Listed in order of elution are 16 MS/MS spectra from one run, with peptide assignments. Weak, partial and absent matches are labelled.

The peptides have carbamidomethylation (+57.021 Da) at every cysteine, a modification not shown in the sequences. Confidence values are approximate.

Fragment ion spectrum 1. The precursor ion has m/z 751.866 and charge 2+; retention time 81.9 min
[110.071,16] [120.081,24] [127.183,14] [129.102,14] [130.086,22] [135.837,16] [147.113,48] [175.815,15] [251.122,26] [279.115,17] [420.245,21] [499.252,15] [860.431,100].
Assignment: FMLNHPEVDSSVK (good, 90%)
Labelled peaks: 147.113 (y1 +K), 420.245 (y4 +SSV), 860.431 (y8), 499.252 (y9 2+ +H), 279.115 (b2 +FM), 129.102 (y1-H2O), 130.086 (y1-NH3), 251.122 (a2), 110.071 (H immonium), 120.081 (F immonium)

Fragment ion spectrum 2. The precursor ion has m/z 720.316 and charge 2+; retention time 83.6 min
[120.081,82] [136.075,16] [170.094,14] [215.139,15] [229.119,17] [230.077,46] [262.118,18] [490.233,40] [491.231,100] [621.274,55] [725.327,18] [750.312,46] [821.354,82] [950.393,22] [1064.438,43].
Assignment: IDFNEAEMGGSNR (firm, 99%)
Labelled peaks: 621.274 (y6), 750.312 (y7 +E), 821.354 (y8 +A), 229.119 (b2 +ID), 490.233 (b4 +FN), 950.393 (b8), 1064.438 (b10 +GG), 262.118 (internal-FN), 120.081 (F immonium)

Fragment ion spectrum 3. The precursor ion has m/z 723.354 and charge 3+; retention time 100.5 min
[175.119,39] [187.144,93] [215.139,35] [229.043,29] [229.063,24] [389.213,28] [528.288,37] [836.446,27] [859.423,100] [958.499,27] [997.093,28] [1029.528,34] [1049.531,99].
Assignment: TITTTYEDDVAVNENIVDR (good, 90%)
Labelled peaks: 175.119 (y1 +R), 389.213 (y3 +VD), 859.423 (y7), 958.499 (y8 +V), 1029.528 (y9 +A), 215.139 (b2 +TI), 187.144 (a2)

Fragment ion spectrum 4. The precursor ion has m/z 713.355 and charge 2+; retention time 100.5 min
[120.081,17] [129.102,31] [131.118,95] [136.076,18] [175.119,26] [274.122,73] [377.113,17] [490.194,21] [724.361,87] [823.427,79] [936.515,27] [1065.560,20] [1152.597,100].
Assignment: LCSEIVSSEVFR (firm, 99%)
Labelled peaks: 175.119 (y1 +R), 724.361 (y6), 823.427 (y7 +V), 936.515 (y8 +I), 1065.560 (y9 +E), 1152.597 (y10 +S), 274.122 (b2 +LC), 490.194 (b4 +SE), 377.113 (internal-CSE), 120.081 (F immonium)

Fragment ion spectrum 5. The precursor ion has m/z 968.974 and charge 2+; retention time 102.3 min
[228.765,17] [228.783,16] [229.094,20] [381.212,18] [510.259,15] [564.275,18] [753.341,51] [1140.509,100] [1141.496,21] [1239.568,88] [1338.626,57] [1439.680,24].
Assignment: LGVNNTVVCNLGGEEFSK (good, 90%)
Labelled peaks: 381.212 (y3 +FSK), 510.259 (y4 +E), 753.341 (y7 +GGE), 1140.509 (y10 +CNL), 1239.568 (y11 +V), 1338.626 (y12 +V), 1439.680 (y13 +T), 229.094 (internal-NN)

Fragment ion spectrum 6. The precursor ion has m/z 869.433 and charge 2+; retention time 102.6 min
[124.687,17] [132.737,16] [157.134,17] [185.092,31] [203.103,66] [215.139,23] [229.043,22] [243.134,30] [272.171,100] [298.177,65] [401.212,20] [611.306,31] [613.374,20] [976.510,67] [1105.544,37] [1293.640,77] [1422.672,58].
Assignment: TTIESTETFDVIEPR (firm, 99%)
Labelled peaks: 272.171 (y2 +PR), 401.212 (y3 +E), 613.374 (y5 +VI), 976.510 (y8 +TFD), 1105.544 (y9 +E), 1293.640 (y11 +ST), 1422.672 (y12 +E), 203.103 (b2 +TT), 185.092 (b2-H2O), 298.177 (b3-H2O), 215.139 (internal-TI), 243.134 (internal-IE)

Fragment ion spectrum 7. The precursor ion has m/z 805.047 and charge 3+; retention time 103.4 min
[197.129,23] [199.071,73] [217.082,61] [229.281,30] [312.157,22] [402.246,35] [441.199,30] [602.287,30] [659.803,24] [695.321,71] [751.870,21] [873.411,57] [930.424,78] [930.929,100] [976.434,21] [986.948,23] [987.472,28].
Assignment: [Gln->pyro-Glu]-QLSELNDQLADNEDRTADVQR (good, 90%)
Labelled peaks: 402.246 (y3 +VQR), 602.287 (y10 2+), 659.803 (y11 2+ +D), 695.321 (y12 2+ +A), 751.870 (y13 2+ +L), 873.411 (y15 2+ +DQ), 930.424 (y16 2+ +N), 312.157 (b3 +[Gln->pyro-Glu]-QLS), 441.199 (b4 +E), 197.129 (a2), 199.071 (internal-SE-H2O), 217.082 (internal-SE), 930.929 (y16 2+ 13C)

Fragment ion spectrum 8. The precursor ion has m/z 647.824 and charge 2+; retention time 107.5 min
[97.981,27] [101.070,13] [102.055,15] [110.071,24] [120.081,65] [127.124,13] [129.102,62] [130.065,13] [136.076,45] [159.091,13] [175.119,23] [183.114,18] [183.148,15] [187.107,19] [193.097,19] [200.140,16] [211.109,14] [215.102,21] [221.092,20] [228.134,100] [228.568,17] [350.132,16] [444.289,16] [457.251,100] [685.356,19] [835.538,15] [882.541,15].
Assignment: GYELFIDPANR (firm, 98%)
Labelled peaks: 175.119 (y1 +R), 457.251 (y4 +PAN), 685.356 (y6 +ID), 221.092 (b2 +GY), 350.132 (b3 +E), 193.097 (a2), 102.055 (E immonium), 120.081 (F immonium), 136.076 (Y immonium)

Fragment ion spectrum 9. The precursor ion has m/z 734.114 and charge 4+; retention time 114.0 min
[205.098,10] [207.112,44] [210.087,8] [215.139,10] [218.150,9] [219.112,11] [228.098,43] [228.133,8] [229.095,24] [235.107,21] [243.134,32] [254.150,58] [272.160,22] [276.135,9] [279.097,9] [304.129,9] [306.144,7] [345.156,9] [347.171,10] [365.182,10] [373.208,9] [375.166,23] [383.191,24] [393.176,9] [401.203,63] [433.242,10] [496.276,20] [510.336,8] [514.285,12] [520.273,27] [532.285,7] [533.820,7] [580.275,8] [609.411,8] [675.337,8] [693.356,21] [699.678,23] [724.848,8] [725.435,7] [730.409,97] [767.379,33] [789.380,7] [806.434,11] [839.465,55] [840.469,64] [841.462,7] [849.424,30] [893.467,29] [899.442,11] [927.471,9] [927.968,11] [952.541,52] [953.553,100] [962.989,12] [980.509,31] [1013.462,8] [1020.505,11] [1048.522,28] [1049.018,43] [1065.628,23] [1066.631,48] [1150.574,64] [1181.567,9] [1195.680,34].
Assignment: ASSFAGIGFGNAGVHLCHGLSYPISSQAK (good, 90%)
Labelled peaks: 218.150 (y2 +AK), 433.242 (y4 +SQ), 520.273 (y5 +S), 730.409 (y7 +PI), 893.467 (y8 +Y), 980.509 (y9 +S), 849.424 (y15 2+), 927.471 (y17 2+ +GV), 962.989 (y18 2+ +A), 1048.522 (y20 2+ +GN), 1150.574 (y22 2+ +GF), 767.379 (y22 3+), 393.176 (b4), 228.098 (b3-H2O), 375.166 (b4-H2O), 365.182 (a4), 228.133 (internal-GIG), 276.135 (internal-FAG), 306.144 (internal-SFA), 927.968 (y17 2+ 13C), 1049.018 (y20 2+ 13C)

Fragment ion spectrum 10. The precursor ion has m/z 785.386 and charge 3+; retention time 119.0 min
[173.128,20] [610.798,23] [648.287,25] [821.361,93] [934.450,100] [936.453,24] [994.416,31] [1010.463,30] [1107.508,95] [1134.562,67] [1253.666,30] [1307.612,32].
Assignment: GDTSGAYRDALLSIINGNHATAH (good, 90%)
Labelled peaks: 821.361 (y8), 934.450 (y9 +I), 1134.562 (y11 +SI), 994.416 (b10), 1107.508 (b11 +L), 610.798 (b12 2+ +L), 1307.612 (b13 +S)

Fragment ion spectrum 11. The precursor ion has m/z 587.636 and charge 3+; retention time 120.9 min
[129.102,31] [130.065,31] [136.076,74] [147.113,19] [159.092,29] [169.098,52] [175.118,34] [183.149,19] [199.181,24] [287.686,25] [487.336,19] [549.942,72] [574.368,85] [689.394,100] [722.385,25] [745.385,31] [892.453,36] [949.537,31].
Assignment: IPGWNDEFLDSALKR (good, 90%)
Labelled peaks: 175.118 (y1 +R), 487.336 (y4 +ALK), 574.368 (y5 +S), 287.686 (y5 2+), 689.394 (y6 +D), 949.537 (y8 +FL), 549.942 (y14 3+), 183.149 (a2), 159.092 (W immonium)

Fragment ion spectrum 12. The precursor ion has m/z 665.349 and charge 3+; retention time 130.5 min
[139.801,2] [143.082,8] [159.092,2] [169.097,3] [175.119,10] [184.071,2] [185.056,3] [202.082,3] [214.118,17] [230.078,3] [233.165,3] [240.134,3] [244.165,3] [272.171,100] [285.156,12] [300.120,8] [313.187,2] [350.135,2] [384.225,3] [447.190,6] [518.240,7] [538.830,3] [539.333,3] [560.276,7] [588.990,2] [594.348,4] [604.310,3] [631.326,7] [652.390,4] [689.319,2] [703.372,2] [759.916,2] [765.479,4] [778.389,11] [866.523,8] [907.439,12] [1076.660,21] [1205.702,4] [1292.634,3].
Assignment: NDPSDFIEPLTLNHILR (good, 90%)
Labelled peaks: 175.119 (y1 +R), 652.390 (y5), 765.479 (y6 +L), 866.523 (y7 +T), 1076.660 (y9 +PL), 538.830 (y9 2+), 1205.702 (y10 +E), 588.990 (y15 3+), 230.078 (b2 +ND), 594.348 (y10-H2O 2+), 202.082 (a2), 300.120 (internal-DPS), 350.135 (internal-SDF), 447.190 (internal-PSDF), 560.276 (internal-PSDFI), 689.319 (internal-PSDFIE), 539.333 (y9 2+ 13C)
Another precursor seems to contribute: AAAAVGYVGAGTVEFIMDPR [z=3] - 143.082 (b2), 214.118 (b3), 272.171 (y2), 285.156 (b4), 384.225 (b5), 518.240 (y4), 604.310 (b7), 631.326 (y5), 778.389 (y6), 907.439 (y7), 1292.634 (y12)

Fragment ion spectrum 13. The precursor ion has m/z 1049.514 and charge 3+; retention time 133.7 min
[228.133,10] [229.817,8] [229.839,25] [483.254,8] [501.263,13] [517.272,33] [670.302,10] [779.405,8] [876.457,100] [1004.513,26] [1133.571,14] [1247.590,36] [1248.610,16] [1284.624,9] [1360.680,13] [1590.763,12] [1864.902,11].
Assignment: VVTSNPTDLENISWTELNEQPYVNLDR (good, 90%)
Labelled peaks: 517.272 (y4), 779.405 (y6 +YV), 876.457 (y7 +P), 1004.513 (y8 +Q), 1133.571 (y9 +E), 1247.590 (y10 +N), 1360.680 (y11 +L), 1590.763 (y13 +TE), 501.263 (b5), 483.254 (b5-H2O), 228.133 (internal-NI), 670.302 (internal-PTDLEN)

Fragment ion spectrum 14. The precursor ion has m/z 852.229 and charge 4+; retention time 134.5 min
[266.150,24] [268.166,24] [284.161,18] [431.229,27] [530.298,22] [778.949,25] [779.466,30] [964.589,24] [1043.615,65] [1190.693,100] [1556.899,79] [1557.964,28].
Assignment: NTPCPVSQPILIPSVFVPVAVPEPIPEKPKR (tentative, 60%)
Labelled peaks: 964.589 (y8), 1190.693 (y10 +PE), 1556.899 (y14), 778.949 (y14 2+), 1043.615 (y19 2+), 266.150 (internal-PVS-H2O), 268.166 (internal-PVA), 284.161 (internal-PVS), 431.229 (internal-PSVF), 530.298 (internal-PSVFV)

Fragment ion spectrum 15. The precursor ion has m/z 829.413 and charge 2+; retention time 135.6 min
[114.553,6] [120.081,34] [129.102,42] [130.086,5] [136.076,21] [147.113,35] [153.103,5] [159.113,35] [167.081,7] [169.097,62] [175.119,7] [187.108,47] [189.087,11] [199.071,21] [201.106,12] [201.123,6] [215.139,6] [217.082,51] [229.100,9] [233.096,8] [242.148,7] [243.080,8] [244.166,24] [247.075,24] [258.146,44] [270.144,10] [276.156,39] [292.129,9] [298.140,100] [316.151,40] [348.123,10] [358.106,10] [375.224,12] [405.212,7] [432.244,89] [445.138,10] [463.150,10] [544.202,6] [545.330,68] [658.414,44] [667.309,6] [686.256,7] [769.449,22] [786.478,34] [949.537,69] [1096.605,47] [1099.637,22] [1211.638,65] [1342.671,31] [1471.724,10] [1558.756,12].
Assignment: VSEMDFYQLLGVEK (firm, 99%)
Labelled peaks: 147.113 (y1 +K), 276.156 (y2 +E), 375.224 (y3 +V), 432.244 (y4 +G), 545.330 (y5 +L), 658.414 (y6 +L), 786.478 (y7 +Q), 949.537 (y8 +Y), 1096.605 (y9 +F), 1211.638 (y10 +D), 1342.671 (y11 +M), 1471.724 (y12 +E), 1558.756 (y13 +S), 187.108 (b2 +VS), 316.151 (b3 +E), 129.102 (y1-H2O), 130.086 (y1-NH3), 258.146 (y2-H2O), 769.449 (y7-NH3), 169.097 (b2-H2O), 298.140 (b3-H2O), 159.113 (a2), 189.087 (internal-SE-CO), 199.071 (internal-SE-H2O), 217.082 (internal-SE), 242.148 (internal-QL), 247.075 (internal-MD), 292.129 (internal-YQ), 348.123 (internal-SEM), 405.212 (internal-YQL), 463.150 (internal-SEMD), 120.081 (F immonium), 136.076 (Y immonium)

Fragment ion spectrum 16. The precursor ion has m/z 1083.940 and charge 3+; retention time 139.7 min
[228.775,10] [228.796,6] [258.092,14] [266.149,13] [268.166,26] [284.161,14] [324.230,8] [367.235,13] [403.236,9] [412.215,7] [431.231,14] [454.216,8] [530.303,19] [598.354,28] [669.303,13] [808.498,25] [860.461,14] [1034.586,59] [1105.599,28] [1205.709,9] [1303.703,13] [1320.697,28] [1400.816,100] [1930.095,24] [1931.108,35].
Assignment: NTPCPVSQPILIPSVFVPVAVPEPIPEKPK (tentative, 60%)
Labelled peaks: 598.354 (y5), 808.498 (y7 +PI), 1034.586 (y9 +PE), 1400.816 (y13), 1930.095 (y18), 669.303 (b6), 1320.697 (b12), 258.092 (internal-PC), 266.149 (internal-PVS-H2O), 268.166 (internal-PVA), 284.161 (internal-PVS), 324.230 (internal-PIL), 367.235 (internal-VPVA), 431.231 (internal-PSVF), 1931.108 (y18 13C)

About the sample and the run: Sample origin: Caenorhabditis elegans. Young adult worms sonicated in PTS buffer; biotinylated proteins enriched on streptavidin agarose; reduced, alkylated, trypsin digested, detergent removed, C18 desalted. Conditions of this sample: material: whole animals, neuronal proteins labelled by TurboID; genotype: pan-neuronal pkc-1(A160E) gain of function; pan-neuronal TurboID; time: young adult; extract: streptavidin-enriched proteins, total peptides. The peptides come from proteins digested with trypsin. Fragmentation was carried out by HCD, with Q Exactive HF as the instrument.